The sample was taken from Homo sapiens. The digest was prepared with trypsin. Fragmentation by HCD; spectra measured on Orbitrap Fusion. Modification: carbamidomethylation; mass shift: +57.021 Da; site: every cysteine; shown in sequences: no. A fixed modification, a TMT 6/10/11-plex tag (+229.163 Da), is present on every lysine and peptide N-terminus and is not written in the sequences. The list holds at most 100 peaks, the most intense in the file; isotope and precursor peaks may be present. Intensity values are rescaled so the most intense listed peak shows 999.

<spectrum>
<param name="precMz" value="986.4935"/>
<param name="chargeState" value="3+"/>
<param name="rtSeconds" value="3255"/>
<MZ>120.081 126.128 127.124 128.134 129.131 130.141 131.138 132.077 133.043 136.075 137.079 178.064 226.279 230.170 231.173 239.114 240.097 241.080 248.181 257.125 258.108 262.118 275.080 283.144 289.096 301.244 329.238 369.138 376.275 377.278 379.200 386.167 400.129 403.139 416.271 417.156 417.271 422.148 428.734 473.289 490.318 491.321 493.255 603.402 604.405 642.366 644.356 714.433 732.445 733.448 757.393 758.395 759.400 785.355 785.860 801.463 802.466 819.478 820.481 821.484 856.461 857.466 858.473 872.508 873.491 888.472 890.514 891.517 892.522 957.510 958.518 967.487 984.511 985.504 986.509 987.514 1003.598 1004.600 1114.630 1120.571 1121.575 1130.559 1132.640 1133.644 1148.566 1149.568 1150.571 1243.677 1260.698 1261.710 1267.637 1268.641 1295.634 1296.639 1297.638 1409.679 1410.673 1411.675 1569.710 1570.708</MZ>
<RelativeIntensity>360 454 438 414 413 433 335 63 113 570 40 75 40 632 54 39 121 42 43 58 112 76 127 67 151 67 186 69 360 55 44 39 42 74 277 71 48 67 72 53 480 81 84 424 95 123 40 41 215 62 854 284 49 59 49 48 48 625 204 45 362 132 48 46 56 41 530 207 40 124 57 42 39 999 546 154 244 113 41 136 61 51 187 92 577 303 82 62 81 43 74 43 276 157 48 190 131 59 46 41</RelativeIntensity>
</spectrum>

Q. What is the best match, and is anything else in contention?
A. VSPEDVEYFNCQQELASELNK [99%]

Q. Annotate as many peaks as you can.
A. 376.275 (y1) | 490.318 (y2) | 603.402 (y3) | 732.445 (y4) | 819.478 (y5) | 890.514 (y6) | 1003.598 (y7) | 1132.640 (y8) | 1260.698 (y9) | 329.238 (b1) | 416.271 (b2) | 642.366 (b4) | 757.393 (b5) | 856.461 (b6) | 1148.566 (b8) | 1295.634 (b9) | 1409.679 (b10) | 1569.710 (b11) | 473.289 (y2-17) | 714.433 (y4-18) | 801.463 (y5-18) | 872.508 (y6-18) | 873.491 (y6-17) | 1114.630 (y8-18) | 1243.677 (y9-17) | 967.487 (b7-18) | 1130.559 (b8-18) | 301.244 (a1) | 1120.571 (a8) | 1267.637 (a9) | 240.097 (int QE-18) | 257.125 (int QQ) | 258.108 (int QE) | 262.118 (int FN) | 275.080 (int NC) | 289.096 (int CQ) | 386.167 (int QQE) | 403.139 (int NCQ) | 417.156 (int CQQ) | 422.148 (int FNC) | 120.081 (imm. F) | 133.043 (imm. C(cam)) | 136.075 (imm. Y) | 230.170 (whole tag) | 126.128 (reporter ion) | 127.124 (reporter ion) | 128.134 (reporter ion) | 129.131 (reporter ion) | 130.141 (reporter ion) | 131.138 (reporter ion) | 137.079 (imm. Y 13C) | 231.173 (whole tag 13C) | 377.278 (y1 13C) | 417.271 (b2 13C) | 491.321 (y2 13C) | 604.405 (y3 13C) | 733.448 (y4 13C) | 758.395 (b5 13C) | 759.400 (b5 13C2) | 802.466 (y5-18 13C) | 820.481 (y5 13C) | 821.484 (y5 13C2) | 857.466 (b6 13C) | 858.473 (b6 13C2) | 891.517 (y6 13C) | 892.522 (y6 13C2) | 1004.600 (y7 13C) | 1121.575 (a8 13C) | 1133.644 (y8 13C) | 1149.568 (b8 13C) | 1150.571 (b8 13C2) | 1261.710 (y9 13C) | 1268.641 (a9 13C) | 1296.639 (b9 13C) | 1297.638 (b9 13C2) | 1410.673 (b10 13C) | 1411.675 (b10 13C2) | 1570.708 (b11 13C)

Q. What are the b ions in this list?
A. b1, b2, b4, b5, b6, b8, b9, b10 and b11.

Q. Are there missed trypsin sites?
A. There are none.

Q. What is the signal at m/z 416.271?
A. m/z 416.271 = b2; the first 2 residues (VS), charge 1+.